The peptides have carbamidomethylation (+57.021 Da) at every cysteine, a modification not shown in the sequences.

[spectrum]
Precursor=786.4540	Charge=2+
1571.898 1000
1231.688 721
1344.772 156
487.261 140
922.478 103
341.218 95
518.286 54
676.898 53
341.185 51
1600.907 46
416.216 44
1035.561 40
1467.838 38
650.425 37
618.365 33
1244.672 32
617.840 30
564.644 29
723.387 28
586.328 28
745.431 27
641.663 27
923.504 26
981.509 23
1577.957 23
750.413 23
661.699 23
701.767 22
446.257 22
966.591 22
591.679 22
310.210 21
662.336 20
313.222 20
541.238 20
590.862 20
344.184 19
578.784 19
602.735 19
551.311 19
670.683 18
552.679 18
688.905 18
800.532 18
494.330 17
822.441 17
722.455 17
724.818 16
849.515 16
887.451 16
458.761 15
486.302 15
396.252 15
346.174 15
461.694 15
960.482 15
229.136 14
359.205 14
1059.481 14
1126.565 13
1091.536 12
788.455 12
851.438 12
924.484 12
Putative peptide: NLLPVLAQHVAGPSR
Match confidence: 0.99
Formula: C70H118N22O19 | Calculated monoisotopic mass: 1570.8944 Da | Backbone bonds with an ion: 9 of 14 | Source protein: Myb-binding protein 1A (Mybbp1a, Q7TPV4) | Position in protein: 1006-1020 | Species: Mus musculus | Neutral mass: 1570.893 Da | Stretches of unproven order: N1-L2, P4-V5, A11-G12, P13-R15
Ions assigned:
| m/z | ion |
|---|---|
| 359.205 | y_3 +PSR |
| 487.261 | y_5 +AG |
| 586.328 | y_6 +V |
| 723.387 | y_7 +H |
| 851.438 | y_8 +Q |
| 922.478 | y_9 +A |
| 1035.561 | y_10 +L |
| 518.286 | y_10(2+) |
| 1231.688 | y_12 +PV |
| 1344.772 | y_13 +L |
| 341.218 | b_3 +NLL |
| 650.425 | b_6 +PVL |
| 849.515 | b_8 +AQ |
| 313.222 | a_3 |
| 1571.898 | p |
| 310.210 | int LPV |

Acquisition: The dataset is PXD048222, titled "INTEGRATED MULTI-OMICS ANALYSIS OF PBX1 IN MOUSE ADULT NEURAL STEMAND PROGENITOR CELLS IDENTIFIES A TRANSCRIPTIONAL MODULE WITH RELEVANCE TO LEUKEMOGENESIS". Sample organism: Mus musculus. Protease for the digest: trypsin. MS used: timsTOF Pro 2. These are deconvoluted peaks, so an ion of higher charge, the precursor included, can appear at its 1+ m/z.